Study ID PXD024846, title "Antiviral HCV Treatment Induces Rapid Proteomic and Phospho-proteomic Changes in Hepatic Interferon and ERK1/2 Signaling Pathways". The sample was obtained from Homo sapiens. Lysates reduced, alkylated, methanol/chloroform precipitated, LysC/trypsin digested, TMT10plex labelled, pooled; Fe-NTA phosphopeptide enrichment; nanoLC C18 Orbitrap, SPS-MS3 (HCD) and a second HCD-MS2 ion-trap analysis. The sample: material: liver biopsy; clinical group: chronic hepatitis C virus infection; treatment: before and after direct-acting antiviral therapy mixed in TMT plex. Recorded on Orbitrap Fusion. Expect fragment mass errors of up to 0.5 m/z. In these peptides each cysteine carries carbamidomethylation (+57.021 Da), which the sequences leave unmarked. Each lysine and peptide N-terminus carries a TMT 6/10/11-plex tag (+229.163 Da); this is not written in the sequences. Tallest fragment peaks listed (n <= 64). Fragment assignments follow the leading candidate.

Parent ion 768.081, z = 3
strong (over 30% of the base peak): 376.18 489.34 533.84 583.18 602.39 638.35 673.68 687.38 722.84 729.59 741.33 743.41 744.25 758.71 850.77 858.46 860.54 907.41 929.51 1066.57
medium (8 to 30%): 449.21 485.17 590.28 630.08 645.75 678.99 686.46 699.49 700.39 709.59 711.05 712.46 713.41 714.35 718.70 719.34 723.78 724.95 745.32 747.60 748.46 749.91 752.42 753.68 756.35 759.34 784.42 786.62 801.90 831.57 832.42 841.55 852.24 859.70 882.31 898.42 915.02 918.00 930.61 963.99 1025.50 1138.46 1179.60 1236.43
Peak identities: {"376.18": "y1", "449.21": "b8-H3PO4++", "485.17": "b3-H3PO4", "489.34": "y2", "533.84": "y7++", "583.18": "b3", "590.28": "y8++", "602.39": "y3", "638.35": "b11-H3PO4++", "673.68": "b12-H3PO4++", "687.38": "b11++", "711.05": "y10++", "712.46": "y4-H2O", "713.41": "y4-NH3", "714.35": "y4-NH3 isotope", "722.84": "b12++", "801.90": "b14-H3PO4++", "832.42": "y13++", "850.77": "b14++", "858.46": "y5", "860.54": "y14++", "882.31": "b7", "898.42": "b15-H2O++", "907.41": "b15++", "915.02": "b16-H3PO4++", "918.00": "y15++", "929.51": "y6", "930.61": "y6 isotope", "963.99": "b16++", "1066.57": "y7", "1179.60": "y8", "1236.43": "b10"}
Potential peptides:
1. AS[Phospho]DGGANIQLHAQQLLK (prob. 99%)
Modifications: phosphorylation on S2
Formula: C91[13C]8H167N26[15N]2O32P
Theoretical neutral mass: 2301.2248 Da
Backbone bonds with an ion: 11 of 16
From protein: Serine/threonine-protein kinase SIK3 (SIK3, Q9Y2K2)
Neutral mass: 2301.221 Da
Order taken from the database: A1-S2, G5-N7, I8-Q9